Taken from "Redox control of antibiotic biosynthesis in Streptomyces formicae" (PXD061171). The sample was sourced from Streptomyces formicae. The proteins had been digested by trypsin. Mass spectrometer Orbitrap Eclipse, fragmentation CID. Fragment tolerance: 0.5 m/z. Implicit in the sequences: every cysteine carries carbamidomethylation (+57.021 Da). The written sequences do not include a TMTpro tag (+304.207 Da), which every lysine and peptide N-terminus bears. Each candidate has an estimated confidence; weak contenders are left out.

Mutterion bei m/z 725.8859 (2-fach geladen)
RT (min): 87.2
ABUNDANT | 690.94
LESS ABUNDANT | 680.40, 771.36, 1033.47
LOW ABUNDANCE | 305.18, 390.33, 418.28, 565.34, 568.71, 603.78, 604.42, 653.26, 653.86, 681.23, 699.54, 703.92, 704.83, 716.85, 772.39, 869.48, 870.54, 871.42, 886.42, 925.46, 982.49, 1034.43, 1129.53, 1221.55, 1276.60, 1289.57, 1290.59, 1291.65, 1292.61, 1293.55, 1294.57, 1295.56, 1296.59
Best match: IFDGSTGFFR
Match confidence: secure, 99%
Chemical formula: C62[13C]7H100N14[15N]2O18 | Calculated monoisotopic mass: 1449.7577 Da | Matched intensity: 30% | Cleavages seen: 7 of 9 | Protein match: Alpha-1,2-mannosidase (KY5_7375, A0A291QLQ2) | Protein positions: 526-535 | Measured neutral mass: 1449.757 Da | Residues the ladder does not order: G4-T6
Fragment annotation:
  390.33 a1
  418.28 b1
  565.34 b2
  680.40 b3
  681.23 b3 isotope
  716.85 parent-H2O²⁺
  771.36 y7
  772.39 y7 isotope
  869.48 y8-NH3
  925.46 b6
  982.49 b7
  1033.47 y9
  1034.43 y9 isotope
  1129.53 b8
  1276.60 b9